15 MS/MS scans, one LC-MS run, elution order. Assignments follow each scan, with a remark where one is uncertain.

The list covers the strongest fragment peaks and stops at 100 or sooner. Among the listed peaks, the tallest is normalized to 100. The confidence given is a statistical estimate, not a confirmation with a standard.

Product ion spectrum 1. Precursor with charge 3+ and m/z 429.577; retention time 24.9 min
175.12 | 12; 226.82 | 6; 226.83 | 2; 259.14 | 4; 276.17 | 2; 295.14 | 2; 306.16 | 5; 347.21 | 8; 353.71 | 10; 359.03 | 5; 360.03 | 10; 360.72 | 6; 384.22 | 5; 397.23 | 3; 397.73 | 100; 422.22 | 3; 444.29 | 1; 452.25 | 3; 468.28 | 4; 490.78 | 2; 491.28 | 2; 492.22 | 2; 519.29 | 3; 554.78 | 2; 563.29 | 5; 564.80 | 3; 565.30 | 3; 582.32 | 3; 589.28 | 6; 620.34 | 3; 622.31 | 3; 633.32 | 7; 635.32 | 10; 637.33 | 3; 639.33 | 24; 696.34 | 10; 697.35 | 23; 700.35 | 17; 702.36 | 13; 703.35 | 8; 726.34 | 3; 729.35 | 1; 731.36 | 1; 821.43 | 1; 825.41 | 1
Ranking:
#1 (+304.21)-RVHPGEMR at M+1: fairly high
Modified residues: a TMTpro tag on the N-terminus | Backbone bonds with an ion: 6 of 7 | From protein: Aminopeptidase N (pepN, Q6MK88) | Precursor neutral mass: 1285.709 Da (M+1 peak) | Stretches of unproven order: G5-E6
Fragment assignments: 175.12 y1 | 295.14 y5++ | 306.16 y2 | 490.78 b6++ | 491.28 b6++ M+1 | 492.22 y4 | 589.28 y5 | 726.34 y6 | 825.41 y7

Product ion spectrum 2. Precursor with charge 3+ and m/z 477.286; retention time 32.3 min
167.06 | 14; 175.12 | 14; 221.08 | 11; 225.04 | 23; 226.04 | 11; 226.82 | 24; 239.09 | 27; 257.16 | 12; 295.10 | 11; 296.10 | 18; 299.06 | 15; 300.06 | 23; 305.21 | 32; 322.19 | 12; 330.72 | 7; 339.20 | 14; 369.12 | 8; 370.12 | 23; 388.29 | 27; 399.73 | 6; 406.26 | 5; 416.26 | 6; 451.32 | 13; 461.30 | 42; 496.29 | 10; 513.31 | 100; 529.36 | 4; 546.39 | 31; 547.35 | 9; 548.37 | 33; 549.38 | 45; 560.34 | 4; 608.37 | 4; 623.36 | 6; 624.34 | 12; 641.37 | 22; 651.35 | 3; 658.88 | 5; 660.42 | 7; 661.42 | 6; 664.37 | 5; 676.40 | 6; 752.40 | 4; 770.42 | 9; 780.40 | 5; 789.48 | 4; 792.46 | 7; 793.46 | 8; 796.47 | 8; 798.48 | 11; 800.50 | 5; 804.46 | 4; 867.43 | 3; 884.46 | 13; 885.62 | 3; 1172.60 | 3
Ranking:
#1 LK(+304.21)NEQPQIR: high
Modified residues: a TMTpro tag on K2 | Backbone bonds with an ion: 7 of 8 | Precursor neutral mass: 1428.836 Da | Stretches of unproven order: Q7-I8
Fragment assignments: 175.12 y1 | 257.16 y4++ | 305.21 tag ion | 330.72 b3++ | 339.20 int(PQI) | 416.26 y3 | 496.29 y4-NH3 | 513.31 y4 | 529.36 b2-NH3 | 546.39 b2 | 624.34 y5-NH3 | 641.37 y5 | 658.88 y8++ | 676.40 int(K(+304.21)NE) | 752.40 y6-H2O | 770.42 y6 | 789.48 b4 | 804.46 int(K(+304.21)NEQ) | 867.43 y7-NH3 | 884.46 y7

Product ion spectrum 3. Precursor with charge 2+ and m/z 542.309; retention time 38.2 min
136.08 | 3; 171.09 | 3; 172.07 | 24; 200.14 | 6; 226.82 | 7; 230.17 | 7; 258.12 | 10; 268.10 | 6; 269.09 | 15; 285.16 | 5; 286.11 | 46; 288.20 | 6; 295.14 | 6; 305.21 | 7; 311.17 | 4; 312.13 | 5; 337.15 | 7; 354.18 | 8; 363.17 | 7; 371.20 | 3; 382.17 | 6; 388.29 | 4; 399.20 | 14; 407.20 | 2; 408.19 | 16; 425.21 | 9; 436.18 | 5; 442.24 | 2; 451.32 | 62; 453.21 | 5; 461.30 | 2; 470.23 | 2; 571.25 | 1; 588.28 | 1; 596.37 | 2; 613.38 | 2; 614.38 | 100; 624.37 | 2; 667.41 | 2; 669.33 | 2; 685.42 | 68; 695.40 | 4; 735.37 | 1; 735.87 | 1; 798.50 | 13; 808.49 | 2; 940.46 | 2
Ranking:
#1 NGNLAYK(+304.21): high
Modified residues: a TMTpro tag on K7 | Backbone bonds with an ion: 5 of 6 | Precursor neutral mass: 1082.603 Da | Stretches of unproven order: N1-G2
Fragment assignments: 136.08 imm. Y | 172.07 b2 | 258.12 a3 | 268.10 b3-H2O | 269.09 b3-NH3 | 285.16 int(GNL) | 286.11 b3 | 305.21 tag ion | 371.20 a4 | 382.17 b4-NH3 | 399.20 b4 | 442.24 a5 | 451.32 y1 | 453.21 b5-NH3 | 470.23 b5 | 596.37 y2-H2O | 614.38 y2 | 667.41 y3-H2O | 685.42 y3 | 798.50 y4

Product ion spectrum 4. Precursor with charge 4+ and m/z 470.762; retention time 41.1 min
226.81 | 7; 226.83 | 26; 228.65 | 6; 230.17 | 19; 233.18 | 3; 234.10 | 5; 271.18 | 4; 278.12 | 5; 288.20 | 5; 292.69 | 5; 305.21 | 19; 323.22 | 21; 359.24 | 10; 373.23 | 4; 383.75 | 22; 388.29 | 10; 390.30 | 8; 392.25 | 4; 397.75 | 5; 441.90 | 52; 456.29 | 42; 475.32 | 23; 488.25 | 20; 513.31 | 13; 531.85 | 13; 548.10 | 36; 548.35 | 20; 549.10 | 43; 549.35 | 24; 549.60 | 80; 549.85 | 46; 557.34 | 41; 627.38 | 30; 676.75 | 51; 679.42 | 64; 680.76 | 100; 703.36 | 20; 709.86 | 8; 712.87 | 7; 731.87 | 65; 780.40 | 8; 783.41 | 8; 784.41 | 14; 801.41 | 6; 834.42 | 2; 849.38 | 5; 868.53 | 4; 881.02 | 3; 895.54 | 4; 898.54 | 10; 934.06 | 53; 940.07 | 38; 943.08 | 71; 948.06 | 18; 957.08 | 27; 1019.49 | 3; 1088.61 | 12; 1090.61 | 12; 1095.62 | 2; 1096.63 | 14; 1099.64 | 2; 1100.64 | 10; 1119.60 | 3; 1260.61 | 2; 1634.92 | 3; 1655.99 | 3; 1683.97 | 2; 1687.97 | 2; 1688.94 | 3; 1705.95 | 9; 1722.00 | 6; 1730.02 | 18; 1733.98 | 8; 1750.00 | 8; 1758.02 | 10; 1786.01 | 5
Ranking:
#1 (+304.21)-IGHT(-18.01)VEREDTPAIR: medium
#2 (+304.21)-IGHTVE(-18.01)REDTPAIR: very low
The peaks do not settle the modification site.
Precursor neutral mass: 1879.019 Da
Fragment assignments for the first candidate: 228.65 y4++ | 271.18 y2-NH3 | 278.12 int(GHT(-18.01)) | 288.20 y2 | 305.21 tag ion | 359.24 y3 | 390.30 a1 | 397.75 b5++ | 441.90 b9+++ | 456.29 y4 | 475.32 b2 | 488.25 y13+++ | 557.34 y5 | 703.36 y12++ | 712.87 b10++ | 731.87 y13++ | 783.41 y7-H2O | 801.41 y7

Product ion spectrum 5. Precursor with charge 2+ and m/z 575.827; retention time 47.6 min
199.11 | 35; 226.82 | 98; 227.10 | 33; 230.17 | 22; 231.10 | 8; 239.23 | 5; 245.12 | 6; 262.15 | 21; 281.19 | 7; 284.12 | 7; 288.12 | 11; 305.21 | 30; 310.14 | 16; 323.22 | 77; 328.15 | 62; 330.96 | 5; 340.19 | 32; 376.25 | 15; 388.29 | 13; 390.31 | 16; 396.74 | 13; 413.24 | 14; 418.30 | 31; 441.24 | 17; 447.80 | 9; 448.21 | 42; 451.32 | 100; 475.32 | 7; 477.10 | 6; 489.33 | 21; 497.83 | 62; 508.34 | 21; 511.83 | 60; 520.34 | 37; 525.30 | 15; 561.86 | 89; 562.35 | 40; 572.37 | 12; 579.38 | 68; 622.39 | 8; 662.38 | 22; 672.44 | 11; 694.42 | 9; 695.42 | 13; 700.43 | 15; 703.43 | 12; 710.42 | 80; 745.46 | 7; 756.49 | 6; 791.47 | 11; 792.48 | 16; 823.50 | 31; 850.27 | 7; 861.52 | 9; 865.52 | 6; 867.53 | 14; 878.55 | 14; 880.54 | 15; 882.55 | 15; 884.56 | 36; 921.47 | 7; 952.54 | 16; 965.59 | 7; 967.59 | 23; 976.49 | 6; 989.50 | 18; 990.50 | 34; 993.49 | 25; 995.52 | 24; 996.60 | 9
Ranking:
#1 TPELMQK(+304.21): high
Modified residues: a TMTpro tag on K7 | Backbone bonds with an ion: 6 of 6 | Precursor neutral mass: 1149.639 Da | Stretches of unproven order: none
Fragment assignments: 199.11 b2 | 305.21 tag ion | 310.14 b3-H2O | 328.15 b3 | 340.19 int(PEL) | 413.24 a4 | 441.24 b4 | 451.32 y1 | 525.30 y6++ | 562.35 y2-NH3 | 579.38 y2 | 710.42 y3 | 823.50 y4 | 952.54 y5

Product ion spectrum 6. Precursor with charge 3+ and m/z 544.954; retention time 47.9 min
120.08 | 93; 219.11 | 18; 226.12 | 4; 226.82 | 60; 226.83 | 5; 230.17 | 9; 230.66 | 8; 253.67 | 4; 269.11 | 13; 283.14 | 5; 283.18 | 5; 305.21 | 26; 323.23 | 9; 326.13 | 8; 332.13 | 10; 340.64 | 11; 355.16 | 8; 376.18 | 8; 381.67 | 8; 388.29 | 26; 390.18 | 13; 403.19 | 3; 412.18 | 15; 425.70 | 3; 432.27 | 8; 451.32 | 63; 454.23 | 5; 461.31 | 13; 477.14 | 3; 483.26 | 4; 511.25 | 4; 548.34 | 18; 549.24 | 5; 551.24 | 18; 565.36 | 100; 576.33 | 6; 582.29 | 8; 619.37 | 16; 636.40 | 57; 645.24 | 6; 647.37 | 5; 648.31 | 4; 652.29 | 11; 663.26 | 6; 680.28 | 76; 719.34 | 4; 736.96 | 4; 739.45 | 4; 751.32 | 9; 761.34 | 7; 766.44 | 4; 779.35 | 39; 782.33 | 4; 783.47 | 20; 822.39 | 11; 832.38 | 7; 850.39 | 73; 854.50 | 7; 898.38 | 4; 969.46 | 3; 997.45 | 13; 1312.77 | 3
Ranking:
#1 MHGPQEVAFANK(+304.21): high
Modified residues: a TMTpro tag on K12 | Backbone bonds with an ion: 9 of 11 | Precursor neutral mass: 1631.840 Da | Stretches of unproven order: M1-H2, P4-Q5
Fragment assignments: 120.08 imm. F | 219.11 int(AF) | 226.12 int(PQ) | 269.11 b2 | 283.14 int(GPQ) | 283.18 y2++ | 305.21 tag ion | 326.13 b3 | 332.13 b6-NH3++ | 340.64 b6++ | 355.16 int(PQE) | 381.67 b7-NH3++ | 390.18 b7++ | 412.18 int(GPQE) | 425.70 b8++ | 451.32 y1 | 454.23 int(PQEV) | 548.34 y2-NH3 | 551.24 b5 | 565.36 y2 | 619.37 y3-NH3 | 636.40 y3 | 652.29 a6 | 663.26 b6-NH3 | 680.28 b6 | 761.34 b7-H2O | 766.44 y4-NH3 | 779.35 b7 | 783.47 y4 | 822.39 a8 | 832.38 b8-H2O | 850.39 b8 | 854.50 y5 | 969.46 a9 | 997.45 b9

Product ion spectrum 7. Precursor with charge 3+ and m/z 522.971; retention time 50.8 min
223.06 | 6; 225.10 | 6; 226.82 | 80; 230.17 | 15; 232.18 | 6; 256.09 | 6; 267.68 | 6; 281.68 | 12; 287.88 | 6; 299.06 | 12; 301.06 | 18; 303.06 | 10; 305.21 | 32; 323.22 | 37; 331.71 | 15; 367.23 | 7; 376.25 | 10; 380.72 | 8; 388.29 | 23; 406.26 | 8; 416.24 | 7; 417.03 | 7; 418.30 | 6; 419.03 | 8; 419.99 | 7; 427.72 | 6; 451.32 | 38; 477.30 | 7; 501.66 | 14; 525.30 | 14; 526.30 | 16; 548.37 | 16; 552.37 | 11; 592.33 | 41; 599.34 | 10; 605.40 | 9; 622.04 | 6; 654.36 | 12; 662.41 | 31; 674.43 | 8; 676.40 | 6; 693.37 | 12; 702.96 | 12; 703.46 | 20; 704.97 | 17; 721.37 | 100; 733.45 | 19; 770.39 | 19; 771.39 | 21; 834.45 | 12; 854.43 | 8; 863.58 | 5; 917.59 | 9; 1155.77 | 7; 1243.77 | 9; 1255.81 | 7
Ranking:
#1 (+304.21)-TADELAGAT(-18.01)K(+304.21): medium
Precursor neutral mass: 1565.891 Da
Fragment assignments: 267.68 y2++ | 305.21 tag ion | 331.71 y4++ | 367.23 y5++ | 406.26 b1 | 451.32 y1 | 477.30 b2 | 592.33 b3 | 605.40 y3 | 662.41 y4 | 693.37 a4 | 721.37 b4 | 733.45 y5 | 834.45 b5

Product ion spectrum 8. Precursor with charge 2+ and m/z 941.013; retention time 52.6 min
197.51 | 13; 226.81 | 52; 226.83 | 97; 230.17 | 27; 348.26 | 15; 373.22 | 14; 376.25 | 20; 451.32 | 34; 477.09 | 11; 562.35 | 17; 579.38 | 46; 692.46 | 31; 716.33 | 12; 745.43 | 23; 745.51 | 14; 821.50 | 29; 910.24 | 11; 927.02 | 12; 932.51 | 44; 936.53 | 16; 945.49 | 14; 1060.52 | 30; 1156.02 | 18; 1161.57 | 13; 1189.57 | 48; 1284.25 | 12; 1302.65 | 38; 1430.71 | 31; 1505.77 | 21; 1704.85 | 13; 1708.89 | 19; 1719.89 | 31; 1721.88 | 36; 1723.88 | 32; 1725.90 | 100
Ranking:
#1 (+304.21)-ASS(-18.01)GLNEDEIQK(+304.21): very low
#2 (+304.21)-AS(-18.01)SGLNEDEIQK(+304.21): very low
#3 (+304.21)-ASSGLNE(-18.01)DEIQK(+304.21): very low
The peaks do not settle the modification site.
Precursor neutral mass: 1880.011 Da
Fragment assignments for the first candidate: 348.26 a1 | 376.25 b1 | 451.32 y1 | 562.35 y2-NH3 | 579.38 y2 | 692.46 y3 | 821.50 y4 | 932.51 p-NH3++ | 936.53 y5 | 945.49 b7 | 1060.52 b8 | 1161.57 a9 | 1189.57 b9 | 1302.65 b10 | 1430.71 b11 | 1505.77 y11

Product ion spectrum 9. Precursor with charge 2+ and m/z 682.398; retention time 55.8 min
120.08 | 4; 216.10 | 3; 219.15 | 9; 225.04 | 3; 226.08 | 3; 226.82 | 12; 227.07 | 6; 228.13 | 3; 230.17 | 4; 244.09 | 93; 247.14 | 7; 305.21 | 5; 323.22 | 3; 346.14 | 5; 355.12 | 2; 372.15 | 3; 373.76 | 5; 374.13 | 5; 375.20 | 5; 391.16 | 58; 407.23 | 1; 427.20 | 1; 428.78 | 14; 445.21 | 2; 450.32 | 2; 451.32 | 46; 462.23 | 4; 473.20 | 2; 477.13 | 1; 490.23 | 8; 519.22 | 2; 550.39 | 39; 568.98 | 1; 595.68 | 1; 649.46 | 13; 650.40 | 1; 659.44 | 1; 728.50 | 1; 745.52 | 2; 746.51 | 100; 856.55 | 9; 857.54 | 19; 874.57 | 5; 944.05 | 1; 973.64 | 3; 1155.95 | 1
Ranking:
#1 DQFVQPVVK(+304.21): high
Modified residues: a TMTpro tag on K9 | Backbone bonds with an ion: 7 of 8 | Precursor neutral mass: 1362.781 Da | Stretches of unproven order: D1-Q2
Fragment assignments: 120.08 imm. F | 216.10 a2 | 219.15 int(FV-CO) | 226.08 b2-H2O | 227.07 b2-NH3 | 228.13 int(VQ) | 244.09 b2 | 247.14 int(FV) | 305.21 tag ion | 373.76 y4++ | 374.13 b3-NH3 | 375.20 int(QFV) | 391.16 b3 | 451.32 y1 | 462.23 a4 | 473.20 b4-NH3 | 490.23 b4 | 550.39 y2 | 649.46 y3 | 728.50 y4-H2O | 746.51 y4 | 857.54 y5-NH3 | 874.57 y5 | 973.64 y6

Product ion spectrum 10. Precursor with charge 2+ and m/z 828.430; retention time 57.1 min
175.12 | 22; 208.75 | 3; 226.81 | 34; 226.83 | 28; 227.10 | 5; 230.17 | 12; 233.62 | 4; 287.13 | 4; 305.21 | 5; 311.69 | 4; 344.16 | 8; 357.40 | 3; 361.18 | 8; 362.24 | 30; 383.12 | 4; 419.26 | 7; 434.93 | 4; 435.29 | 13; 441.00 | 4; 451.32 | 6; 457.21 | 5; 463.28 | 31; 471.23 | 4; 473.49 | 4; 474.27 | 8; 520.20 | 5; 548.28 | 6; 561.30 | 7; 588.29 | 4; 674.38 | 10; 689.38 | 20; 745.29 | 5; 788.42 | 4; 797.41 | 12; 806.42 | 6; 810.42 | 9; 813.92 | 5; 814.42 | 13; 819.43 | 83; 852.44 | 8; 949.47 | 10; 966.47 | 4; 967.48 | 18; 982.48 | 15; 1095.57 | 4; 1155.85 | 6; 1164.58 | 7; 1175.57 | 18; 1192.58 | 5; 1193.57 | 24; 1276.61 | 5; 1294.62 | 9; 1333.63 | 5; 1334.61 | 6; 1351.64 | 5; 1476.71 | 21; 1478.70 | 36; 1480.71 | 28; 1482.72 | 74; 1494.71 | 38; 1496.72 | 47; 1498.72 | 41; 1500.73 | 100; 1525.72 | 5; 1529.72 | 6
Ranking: unidentified
Precursor neutral mass: 1654.845 Da

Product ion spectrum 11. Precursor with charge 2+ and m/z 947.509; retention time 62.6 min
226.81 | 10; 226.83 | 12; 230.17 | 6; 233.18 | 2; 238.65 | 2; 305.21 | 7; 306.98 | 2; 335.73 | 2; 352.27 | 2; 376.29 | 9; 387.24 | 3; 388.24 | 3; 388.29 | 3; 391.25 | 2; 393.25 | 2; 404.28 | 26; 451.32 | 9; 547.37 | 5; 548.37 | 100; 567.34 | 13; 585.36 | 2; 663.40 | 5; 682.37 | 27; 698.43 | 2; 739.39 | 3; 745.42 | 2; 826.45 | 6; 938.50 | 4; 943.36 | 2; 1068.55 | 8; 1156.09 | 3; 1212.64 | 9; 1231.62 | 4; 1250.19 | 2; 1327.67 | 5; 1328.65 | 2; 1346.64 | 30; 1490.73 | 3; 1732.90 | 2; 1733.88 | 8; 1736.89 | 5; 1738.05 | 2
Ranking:
#1 (+304.21)-VYN(+0.98)GSLEYDPK(+304.21): high
Modified residues: a TMTpro tag on the N-terminus, deamidation on N3 and a TMTpro tag on K11 | Backbone bonds with an ion: 8 of 10 | From protein: Endonuclease MutS2 (mutS, Q6MNH7) | Precursor neutral mass: 1893.003 Da | Stretches of unproven order: S5-E7
Fragment assignments: 305.21 tag ion | 376.29 a1 | 404.28 b1 | 451.32 y1 | 548.37 y2 | 567.34 b2 | 663.40 y3 | 682.37 b3 | 739.39 b4 | 938.50 p-H2O++ | 1068.55 b7 | 1212.64 y8 | 1231.62 b8 | 1327.67 y9 | 1346.64 b9 | 1490.73 y10

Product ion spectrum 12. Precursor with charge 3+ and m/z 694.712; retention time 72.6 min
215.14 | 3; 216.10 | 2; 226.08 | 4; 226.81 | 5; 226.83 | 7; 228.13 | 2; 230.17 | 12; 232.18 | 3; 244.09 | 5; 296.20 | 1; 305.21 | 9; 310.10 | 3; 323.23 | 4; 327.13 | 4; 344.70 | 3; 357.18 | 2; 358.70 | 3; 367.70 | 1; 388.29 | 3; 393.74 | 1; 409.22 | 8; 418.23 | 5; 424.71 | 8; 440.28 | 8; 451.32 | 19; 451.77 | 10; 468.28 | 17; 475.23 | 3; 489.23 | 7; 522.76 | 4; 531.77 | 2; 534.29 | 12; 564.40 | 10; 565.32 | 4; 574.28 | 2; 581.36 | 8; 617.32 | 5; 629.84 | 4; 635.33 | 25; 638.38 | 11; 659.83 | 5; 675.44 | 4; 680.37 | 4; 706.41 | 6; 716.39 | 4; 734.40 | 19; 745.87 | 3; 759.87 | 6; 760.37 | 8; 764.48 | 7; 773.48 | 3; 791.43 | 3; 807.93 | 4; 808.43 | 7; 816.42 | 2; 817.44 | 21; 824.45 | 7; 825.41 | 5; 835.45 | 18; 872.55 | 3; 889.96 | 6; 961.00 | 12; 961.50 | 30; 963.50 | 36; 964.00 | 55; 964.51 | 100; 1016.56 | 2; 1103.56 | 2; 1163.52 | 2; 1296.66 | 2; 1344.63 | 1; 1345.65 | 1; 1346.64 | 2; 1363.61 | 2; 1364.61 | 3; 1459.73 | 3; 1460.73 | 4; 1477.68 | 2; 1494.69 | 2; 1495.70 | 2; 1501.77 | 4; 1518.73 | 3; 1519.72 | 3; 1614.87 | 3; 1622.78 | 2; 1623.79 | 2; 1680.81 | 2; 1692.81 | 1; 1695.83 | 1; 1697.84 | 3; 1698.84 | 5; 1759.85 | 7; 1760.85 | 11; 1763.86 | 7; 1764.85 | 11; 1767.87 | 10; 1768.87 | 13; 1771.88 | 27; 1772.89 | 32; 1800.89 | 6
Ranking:
#1 (+304.21)-YLGGEELTEAEIK(+304.21) with a sodium ion in place of a proton (+21.982 Da) (unlocalised): low
Precursor neutral mass: 2081.114 Da
Fragment assignments: 305.21 tag ion | 440.28 a1 | 451.32 y1 | 468.28 b1 | 564.40 y2 | 565.32 y7++ | 581.36 b2 | 629.84 y8++ | 638.38 b3 | 675.44 y3-H2O | 764.48 y4 | 807.93 y12++ | 808.43 y12++ M+1 | 824.45 b5 | 1016.56 y6 | 1501.77 y11 | 1518.73 b11 | 1614.87 y12

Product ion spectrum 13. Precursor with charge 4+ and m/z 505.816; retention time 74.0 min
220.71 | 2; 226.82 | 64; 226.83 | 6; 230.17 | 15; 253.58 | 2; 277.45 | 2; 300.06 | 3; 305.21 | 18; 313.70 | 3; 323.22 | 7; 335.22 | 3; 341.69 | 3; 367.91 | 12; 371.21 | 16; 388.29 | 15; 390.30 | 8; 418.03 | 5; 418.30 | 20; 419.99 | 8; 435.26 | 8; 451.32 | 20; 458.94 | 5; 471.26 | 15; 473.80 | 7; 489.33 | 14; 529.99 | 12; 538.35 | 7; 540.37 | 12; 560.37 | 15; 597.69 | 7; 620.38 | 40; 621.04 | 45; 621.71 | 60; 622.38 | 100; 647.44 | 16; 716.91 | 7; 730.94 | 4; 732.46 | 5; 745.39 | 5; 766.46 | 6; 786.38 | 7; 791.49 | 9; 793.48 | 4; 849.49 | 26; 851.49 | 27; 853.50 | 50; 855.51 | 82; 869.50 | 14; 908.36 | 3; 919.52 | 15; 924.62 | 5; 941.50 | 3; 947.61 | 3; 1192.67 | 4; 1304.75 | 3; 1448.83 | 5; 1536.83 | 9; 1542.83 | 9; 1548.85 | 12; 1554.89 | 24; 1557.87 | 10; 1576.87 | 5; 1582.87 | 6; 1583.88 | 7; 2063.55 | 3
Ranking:
#1 (+304.21)-IAALMDK(+304.21)PVK(+304.21) + a sodium ion in place of a proton (+21.982 Da) (site open): low
Precursor neutral mass: 2019.235 Da
Fragment assignments: 305.21 tag ion | 390.30 a1 | 418.30 b1 | 451.32 y1 | 489.33 b2 | 540.37 y4++ | 560.37 b3 | 647.44 y3 | 730.94 y7++ | 766.46 y8++ | 941.50 b6

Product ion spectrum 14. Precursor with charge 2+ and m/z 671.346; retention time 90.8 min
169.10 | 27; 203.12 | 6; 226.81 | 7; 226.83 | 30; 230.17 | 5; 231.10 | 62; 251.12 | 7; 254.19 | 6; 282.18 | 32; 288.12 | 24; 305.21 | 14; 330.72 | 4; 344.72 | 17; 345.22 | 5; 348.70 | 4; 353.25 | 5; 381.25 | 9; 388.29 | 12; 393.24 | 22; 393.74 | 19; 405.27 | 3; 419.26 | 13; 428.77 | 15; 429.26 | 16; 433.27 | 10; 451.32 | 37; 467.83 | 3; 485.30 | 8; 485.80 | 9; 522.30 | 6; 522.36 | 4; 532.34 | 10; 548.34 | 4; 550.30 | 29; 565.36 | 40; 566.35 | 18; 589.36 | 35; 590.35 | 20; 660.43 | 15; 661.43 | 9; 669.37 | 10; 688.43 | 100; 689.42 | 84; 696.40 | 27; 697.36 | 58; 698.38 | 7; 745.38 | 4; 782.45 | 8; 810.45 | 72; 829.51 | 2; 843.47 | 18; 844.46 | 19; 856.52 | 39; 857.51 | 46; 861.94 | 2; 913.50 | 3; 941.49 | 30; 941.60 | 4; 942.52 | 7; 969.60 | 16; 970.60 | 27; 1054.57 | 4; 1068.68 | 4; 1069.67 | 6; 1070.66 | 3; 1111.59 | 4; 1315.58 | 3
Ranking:
#1 (+304.21)-NMFLMLGPD: high
Modified residues: a TMTpro tag on the N-terminus | Backbone bonds with an ion: 7 of 8 | From protein: Translation initiation factor IF-3 (infC, Q6MMK9) | Precursor neutral mass: 1340.677 Da | Cleavage: one end was not made by the enzyme | Stretches of unproven order: P8-D9
Fragment assignments: 231.10 y2 | 288.12 y3 | 305.21 tag ion | 419.26 b1 | 522.30 a2 | 550.30 b2 | 669.37 a3 | 697.36 b3 | 782.45 a4 | 810.45 b4 | 913.50 a5 | 941.49 b5 | 1054.57 b6 | 1111.59 b7

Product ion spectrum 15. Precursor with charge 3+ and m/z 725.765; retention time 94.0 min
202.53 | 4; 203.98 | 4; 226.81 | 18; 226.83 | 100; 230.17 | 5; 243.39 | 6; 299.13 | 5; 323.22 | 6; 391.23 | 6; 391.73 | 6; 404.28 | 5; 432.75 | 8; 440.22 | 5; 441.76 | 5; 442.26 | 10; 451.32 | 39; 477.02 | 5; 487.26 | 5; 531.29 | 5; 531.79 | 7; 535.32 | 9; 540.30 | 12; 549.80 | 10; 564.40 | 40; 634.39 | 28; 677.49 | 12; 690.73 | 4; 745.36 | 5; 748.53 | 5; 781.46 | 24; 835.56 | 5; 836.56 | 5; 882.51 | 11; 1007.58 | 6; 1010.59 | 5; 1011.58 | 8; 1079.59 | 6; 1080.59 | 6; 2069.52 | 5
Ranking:
#1 (+304.21)-VMVFTQSLESAILK(+304.21) at M+1: high
Modified residues: a TMTpro tag on the N-terminus and a TMTpro tag on K14 | Backbone bonds with an ion: 10 of 13 | From protein: Two-component response regulator (Bd2139, Q6ML78) | Precursor neutral mass: 2174.273 Da (M+1 peak) | Stretches of unproven order: Q6-E9
Fragment assignments: 404.28 b1 | 451.32 y1 | 535.32 b2 | 564.40 y2 | 634.39 b3 | 677.49 y3 | 748.53 y4 | 781.46 b4 | 835.56 y5 | 836.56 y5 M+1 | 882.51 b5 | 1079.59 b7-H2O | 1080.59 b7-H2O M+1

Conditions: Protease for the digest: trypsin. Measured on Orbitrap Fusion Lumos.